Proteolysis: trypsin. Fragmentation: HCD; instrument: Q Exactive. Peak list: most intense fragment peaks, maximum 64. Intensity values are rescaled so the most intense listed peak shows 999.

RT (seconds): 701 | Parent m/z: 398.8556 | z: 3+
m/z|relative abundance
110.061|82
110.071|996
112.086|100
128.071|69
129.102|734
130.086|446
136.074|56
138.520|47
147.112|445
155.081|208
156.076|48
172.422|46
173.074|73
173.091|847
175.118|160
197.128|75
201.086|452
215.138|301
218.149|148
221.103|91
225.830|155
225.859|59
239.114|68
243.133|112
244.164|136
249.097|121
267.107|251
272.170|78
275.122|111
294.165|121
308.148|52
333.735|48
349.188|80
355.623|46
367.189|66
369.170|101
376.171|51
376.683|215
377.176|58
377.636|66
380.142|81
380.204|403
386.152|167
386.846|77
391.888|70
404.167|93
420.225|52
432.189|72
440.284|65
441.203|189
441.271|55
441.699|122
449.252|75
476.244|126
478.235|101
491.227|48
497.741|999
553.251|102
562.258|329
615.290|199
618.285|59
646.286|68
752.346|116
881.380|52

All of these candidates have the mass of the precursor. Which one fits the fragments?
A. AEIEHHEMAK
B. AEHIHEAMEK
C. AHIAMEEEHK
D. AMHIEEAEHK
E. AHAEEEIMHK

Option: A; peptide: AEIEHHEMAK. Matched fragment ions of the b and y series: 13 for A, 5 for B, 2 for C, 2 for D and 2 for E.

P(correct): 99%
Peak labels:
immonium H: 110.071
y1-H2O: 129.102
y1-NH3: 130.086
y1: 147.112
a2: 173.091
b2: 201.086
int(EI-CO): 215.138
y2: 218.149
int(EH-CO): 239.114
int(EI): 243.133
int(EH-H2O): 249.097
int(EH): 267.107
int(HH): 275.122
y5^2: 308.148
y3: 349.188
y6^2: 376.683
int(EHH): 404.167
y7-H2O^2: 432.189
y7^2: 441.203
y4: 478.235
y8^2: 497.741
y9-H2O^2: 553.251
y9^2: 562.258
y5: 615.290
y6: 752.346
y7: 881.380